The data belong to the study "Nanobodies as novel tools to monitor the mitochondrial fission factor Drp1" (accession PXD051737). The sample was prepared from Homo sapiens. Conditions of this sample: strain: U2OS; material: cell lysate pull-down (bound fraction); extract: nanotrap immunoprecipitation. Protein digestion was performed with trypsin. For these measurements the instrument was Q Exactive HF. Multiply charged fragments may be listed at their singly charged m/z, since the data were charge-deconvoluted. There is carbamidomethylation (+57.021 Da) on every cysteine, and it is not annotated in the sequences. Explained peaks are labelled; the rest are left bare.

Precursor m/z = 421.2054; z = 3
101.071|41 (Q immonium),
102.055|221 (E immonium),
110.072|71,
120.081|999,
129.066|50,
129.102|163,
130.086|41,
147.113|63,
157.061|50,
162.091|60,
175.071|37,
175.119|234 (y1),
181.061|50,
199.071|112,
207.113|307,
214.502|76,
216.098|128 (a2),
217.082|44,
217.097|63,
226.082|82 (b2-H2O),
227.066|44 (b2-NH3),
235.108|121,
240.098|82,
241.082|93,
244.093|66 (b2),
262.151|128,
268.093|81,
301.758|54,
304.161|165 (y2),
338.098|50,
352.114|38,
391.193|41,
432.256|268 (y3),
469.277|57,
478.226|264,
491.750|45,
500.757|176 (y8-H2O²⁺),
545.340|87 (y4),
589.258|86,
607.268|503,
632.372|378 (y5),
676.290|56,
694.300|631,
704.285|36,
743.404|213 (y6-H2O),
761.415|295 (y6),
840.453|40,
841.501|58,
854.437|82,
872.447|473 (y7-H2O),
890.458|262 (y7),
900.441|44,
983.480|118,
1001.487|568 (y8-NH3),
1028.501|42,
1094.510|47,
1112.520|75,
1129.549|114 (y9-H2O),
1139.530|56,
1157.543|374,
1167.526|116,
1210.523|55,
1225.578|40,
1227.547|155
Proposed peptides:
1. NEQEESIKER [almost certain]
Modifications: none
Bond coverage: 8 of 9
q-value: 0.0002
Neutral mass: 1260.594 Da
Order not fixed by the main ion series: N1-E2